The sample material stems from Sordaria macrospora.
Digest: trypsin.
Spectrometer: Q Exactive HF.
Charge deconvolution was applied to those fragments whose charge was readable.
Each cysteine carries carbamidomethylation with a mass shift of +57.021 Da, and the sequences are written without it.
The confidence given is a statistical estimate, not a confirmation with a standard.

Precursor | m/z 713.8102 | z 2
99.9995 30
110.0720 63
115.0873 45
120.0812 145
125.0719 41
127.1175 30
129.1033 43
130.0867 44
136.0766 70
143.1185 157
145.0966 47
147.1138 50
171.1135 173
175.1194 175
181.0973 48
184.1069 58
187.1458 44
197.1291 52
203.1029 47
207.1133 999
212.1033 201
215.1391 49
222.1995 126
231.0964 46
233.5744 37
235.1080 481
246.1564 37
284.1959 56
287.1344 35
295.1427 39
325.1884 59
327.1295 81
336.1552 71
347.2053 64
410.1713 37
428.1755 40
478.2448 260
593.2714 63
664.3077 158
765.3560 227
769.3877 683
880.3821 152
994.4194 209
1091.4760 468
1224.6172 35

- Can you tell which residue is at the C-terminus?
  R = arginine.

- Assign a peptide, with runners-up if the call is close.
  SFTPNDTADMTAR (0.90)

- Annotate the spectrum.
  175.1194 y1
246.1564 y2
347.2053 y3
478.2448 y4
593.2714 y5
664.3077 y6
765.3560 y7
880.3821 y8
994.4194 y9
1091.4760 y10
235.1080 b2
336.1552 b3
207.1133 a2
184.1069 int. PN-CO
212.1033 int. PN
327.1295 int. PND
428.1755 int. TPND
120.0812 immonium F